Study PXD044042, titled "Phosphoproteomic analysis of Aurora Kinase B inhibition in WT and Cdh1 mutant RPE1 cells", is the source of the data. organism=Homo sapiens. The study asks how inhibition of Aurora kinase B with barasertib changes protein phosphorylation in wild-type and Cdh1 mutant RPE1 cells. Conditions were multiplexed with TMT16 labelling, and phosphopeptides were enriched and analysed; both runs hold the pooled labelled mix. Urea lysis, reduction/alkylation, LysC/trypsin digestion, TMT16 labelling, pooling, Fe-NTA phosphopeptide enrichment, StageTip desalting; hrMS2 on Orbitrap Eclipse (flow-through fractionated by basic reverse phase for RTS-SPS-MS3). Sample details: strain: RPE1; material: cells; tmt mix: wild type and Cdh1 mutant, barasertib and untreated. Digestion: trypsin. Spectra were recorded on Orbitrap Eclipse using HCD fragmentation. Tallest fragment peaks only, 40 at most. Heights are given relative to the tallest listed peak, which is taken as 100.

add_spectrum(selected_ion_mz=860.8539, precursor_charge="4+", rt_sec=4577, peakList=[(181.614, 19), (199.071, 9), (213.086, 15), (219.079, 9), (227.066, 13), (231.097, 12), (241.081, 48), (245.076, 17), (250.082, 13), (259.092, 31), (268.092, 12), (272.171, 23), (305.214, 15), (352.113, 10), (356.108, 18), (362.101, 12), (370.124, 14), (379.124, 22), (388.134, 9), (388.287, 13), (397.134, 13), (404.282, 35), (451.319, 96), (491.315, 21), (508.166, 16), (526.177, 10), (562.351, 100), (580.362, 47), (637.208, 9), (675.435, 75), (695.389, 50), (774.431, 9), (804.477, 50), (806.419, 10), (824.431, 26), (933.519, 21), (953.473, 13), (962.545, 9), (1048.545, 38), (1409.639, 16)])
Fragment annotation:
m/z 451.319: y1
m/z 580.362: y2
m/z 695.389: y3
m/z 824.431: y4
m/z 953.473: y5
m/z 404.282: b1
m/z 491.315: b2
m/z 562.351: b3
m/z 675.435: b4
m/z 804.477: b5
m/z 933.519: b6
m/z 1048.545: b7
m/z 1409.639: b10
m/z 806.419: y4-18
m/z 227.066: internal-ED-18
m/z 231.097: internal-EE-28
m/z 241.081: internal-EE-18
m/z 245.076: internal-ED
m/z 259.092: internal-EE
m/z 362.101: internal-DMD
m/z 370.124: internal-EEE-18
m/z 388.134: internal-EEE
m/z 305.214: whole tag
First choice: (+304.21)-VSALEEDMDDVES(+79.97)S(+79.97)EEEEEEDEK(+304.21) (confidence 0.99)
Calculated monoisotopic mass: 3439.3808 Da
Explained intensity: 77%
Bonds covered: 13 of 22
Taxon: Homo sapiens